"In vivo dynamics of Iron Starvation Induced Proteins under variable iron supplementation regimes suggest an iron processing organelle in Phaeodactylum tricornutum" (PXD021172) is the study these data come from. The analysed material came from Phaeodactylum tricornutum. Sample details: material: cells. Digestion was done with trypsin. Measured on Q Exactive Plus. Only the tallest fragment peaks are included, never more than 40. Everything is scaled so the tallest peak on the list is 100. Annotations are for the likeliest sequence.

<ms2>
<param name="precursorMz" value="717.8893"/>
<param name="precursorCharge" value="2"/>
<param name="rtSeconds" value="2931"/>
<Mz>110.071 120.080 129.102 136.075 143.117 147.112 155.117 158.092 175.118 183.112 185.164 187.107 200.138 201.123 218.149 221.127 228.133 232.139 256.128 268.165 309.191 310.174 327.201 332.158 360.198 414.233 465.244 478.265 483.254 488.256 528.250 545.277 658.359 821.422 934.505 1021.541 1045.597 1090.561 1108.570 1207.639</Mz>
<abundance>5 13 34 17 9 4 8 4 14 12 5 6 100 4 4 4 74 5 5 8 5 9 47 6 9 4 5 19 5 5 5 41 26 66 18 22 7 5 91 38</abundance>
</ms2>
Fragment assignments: 175.12 -> y1, 232.14 -> y2, 360.20 -> y4, 488.26 -> y5, 545.28 -> y6, 658.36 -> y7, 821.42 -> y8, 934.51 -> y9, 1021.54 -> y10, 1108.57 -> y11, 1207.64 -> y12, 228.13 -> b2, 327.20 -> b3, 414.23 -> b4, 158.09 -> y1-NH3, 528.25 -> y6-NH3, 1090.56 -> y11-H2O, 309.19 -> b3-H2O, 310.17 -> b3-NH3, 483.25 -> b5-H2O, 200.14 -> a2, 183.11 -> SI-H2O internal, 187.11 -> VS internal, 201.12 -> SI internal, 136.08 -> immonium Y
Sequence: NLVSSIYIGQGAGR 0.99
Mods: none; Molecular formula: C62H103N19O20; Monoisotopic mass: 1433.7627 Da; Precursor error: +1.0 ppm; Intensity explained: 82%; Cleavages seen: 11 of 13; Protein match: Homoserine dehydrogenase (PTTT1_LOCUS54765, A0A8J9TFZ9)